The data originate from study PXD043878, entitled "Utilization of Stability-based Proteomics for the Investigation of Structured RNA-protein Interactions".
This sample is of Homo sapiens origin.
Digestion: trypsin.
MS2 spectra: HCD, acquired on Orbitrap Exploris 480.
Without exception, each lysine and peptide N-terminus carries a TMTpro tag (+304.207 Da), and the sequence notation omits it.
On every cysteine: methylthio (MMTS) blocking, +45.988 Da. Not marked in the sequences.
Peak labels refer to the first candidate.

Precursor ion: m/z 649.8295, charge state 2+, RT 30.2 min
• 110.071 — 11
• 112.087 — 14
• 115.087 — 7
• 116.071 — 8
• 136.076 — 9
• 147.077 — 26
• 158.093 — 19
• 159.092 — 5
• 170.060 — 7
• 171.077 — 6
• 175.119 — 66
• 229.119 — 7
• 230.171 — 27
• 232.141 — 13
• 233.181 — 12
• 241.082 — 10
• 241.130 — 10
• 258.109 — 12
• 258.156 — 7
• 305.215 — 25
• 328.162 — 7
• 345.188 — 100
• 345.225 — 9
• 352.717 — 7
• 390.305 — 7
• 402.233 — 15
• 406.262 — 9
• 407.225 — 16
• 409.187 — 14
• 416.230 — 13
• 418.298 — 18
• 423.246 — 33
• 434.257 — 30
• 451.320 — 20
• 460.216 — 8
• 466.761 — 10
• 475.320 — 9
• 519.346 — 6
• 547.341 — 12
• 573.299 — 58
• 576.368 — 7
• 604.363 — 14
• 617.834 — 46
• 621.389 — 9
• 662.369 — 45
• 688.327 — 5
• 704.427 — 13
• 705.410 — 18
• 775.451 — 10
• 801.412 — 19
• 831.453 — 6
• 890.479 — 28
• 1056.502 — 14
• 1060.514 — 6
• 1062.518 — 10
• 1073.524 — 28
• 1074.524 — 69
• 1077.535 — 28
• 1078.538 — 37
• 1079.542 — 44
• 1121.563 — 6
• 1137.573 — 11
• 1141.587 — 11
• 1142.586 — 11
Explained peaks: y1 +R (175.12), y3 +SM[Oxidation] (409.19), b1 +E (434.26), b2 +I (547.34), b3 +D (662.37), b4 +L (775.45), b5 +D (890.48), y1-17 (158.09), y2-64 (258.16), y3-64 (345.19), y4-64 (460.22), y5-64 (573.30), y6-64 (688.33), y7-64 (801.41), a1 (406.26), a2 (519.35), parent-64^2+ (617.83), immonium R-17 (112.09), intact tag (305.22)
Putative peptide: EIDLDSM[Oxidation]R
Est. probability: 0.99
Also possible: none found
Cleavages seen: 6 of 7
Species: Homo sapiens
Measured neutral mass: 1297.644 Da
Stretches of unproven order: S6-M7